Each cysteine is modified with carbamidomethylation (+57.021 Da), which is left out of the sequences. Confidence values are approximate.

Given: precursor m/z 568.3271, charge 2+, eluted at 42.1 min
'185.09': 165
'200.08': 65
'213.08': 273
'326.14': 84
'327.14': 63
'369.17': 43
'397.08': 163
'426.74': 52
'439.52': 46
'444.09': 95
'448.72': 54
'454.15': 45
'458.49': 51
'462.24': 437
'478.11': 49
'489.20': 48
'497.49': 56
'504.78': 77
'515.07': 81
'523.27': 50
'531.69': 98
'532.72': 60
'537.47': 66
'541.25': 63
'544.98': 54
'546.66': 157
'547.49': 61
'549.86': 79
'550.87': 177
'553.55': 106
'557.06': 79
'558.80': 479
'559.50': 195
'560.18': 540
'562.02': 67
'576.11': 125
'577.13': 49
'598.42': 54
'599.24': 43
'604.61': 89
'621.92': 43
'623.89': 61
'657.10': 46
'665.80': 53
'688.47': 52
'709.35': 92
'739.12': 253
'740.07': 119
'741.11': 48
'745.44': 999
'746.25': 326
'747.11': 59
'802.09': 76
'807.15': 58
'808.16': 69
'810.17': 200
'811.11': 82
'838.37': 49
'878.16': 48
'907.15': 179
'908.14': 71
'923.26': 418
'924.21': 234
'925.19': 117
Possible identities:
1. LVLAYNTVSR: 0.99
PTMs: none
Monoisotopic mass: 1134.6397 Da
Mass error: -0.1 ppm
Bonds covered: 4 of 9
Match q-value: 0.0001
Observed mass: 1134.640 Da
Order not shown by the fragments: L1-V2, N6-R10
Ion assignments: b5 at 560.18, y4 or y8++ at 462.24, y8 at 923.26, b2 at 213.08, y6 at 739.12, y8 isotope at 924.21, y7 at 810.17, a2 at 185.09, b4 at 397.08, y5 at 576.11, y6 isotope at 740.07, y4-H2O at 444.09, b3 at 326.14, y7 isotope at 811.11, y5 isotope at 577.13, b6-NH3 at 657.10, a4 at 369.17

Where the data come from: The peptides come from proteins digested with trypsin. For these spectra the fragmentation method was CID. MS2 resolution: low (0.5 m/z tolerance).